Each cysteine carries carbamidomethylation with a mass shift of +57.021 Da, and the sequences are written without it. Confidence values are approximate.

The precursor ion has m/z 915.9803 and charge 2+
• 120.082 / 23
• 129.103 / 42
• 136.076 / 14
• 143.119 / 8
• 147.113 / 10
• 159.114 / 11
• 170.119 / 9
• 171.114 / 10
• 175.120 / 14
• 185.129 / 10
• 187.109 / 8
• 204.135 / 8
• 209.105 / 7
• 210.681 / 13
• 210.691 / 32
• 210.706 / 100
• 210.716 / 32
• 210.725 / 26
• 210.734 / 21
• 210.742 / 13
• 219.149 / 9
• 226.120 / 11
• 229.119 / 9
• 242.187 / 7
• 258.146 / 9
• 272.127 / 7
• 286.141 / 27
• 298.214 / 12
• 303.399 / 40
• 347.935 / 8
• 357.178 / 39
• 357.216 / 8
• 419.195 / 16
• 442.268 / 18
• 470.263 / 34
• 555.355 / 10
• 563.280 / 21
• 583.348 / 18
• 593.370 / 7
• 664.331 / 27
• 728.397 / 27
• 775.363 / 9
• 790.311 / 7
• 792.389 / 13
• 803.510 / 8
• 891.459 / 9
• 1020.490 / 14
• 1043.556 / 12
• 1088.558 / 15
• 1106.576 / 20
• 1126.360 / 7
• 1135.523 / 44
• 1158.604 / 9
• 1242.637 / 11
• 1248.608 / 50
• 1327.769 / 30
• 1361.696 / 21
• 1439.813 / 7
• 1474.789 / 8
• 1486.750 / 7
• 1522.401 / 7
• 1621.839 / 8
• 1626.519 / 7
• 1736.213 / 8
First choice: N[+0.9840]GIALLIDEVQTGGGSTGK (almost certain, 98%)
Chemical formula: C77H131N21O30
Monoisotopic mass: 1829.9371 Da
Precursor error: +4.9 ppm
Matched intensity: 41%
Bonds covered: 12 of 18
Precursor neutral mass: 1829.946 Da
Order not shown by the fragments: N1-I3, G13-T17
Explained peaks: 1248.608 is y13+; 1135.523 is y12+; 129.103 is y1-H2O+; 357.178 is b4+; 470.263 is b5+; 286.141 is b3+; 664.331 is y8+; 1361.696 is y14+; 563.280 is y7+; 583.348 is b6+; 442.268 is a5+; 1020.490 is y11+; 792.389 is y9+; 298.214 is int. IAL; 555.355 is a6+; 147.113 is y1+; 891.459 is y10+; 258.146 is a3+; 775.363 is y9-NH3+; 1474.789 is y15+; 204.135 is y2+; 187.109 is y2-NH3+

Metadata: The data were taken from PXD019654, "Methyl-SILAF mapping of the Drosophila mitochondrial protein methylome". Sample organism: Drosophila melanogaster. The proteins were cleaved with trypsin. Fragmentation mode: HCD.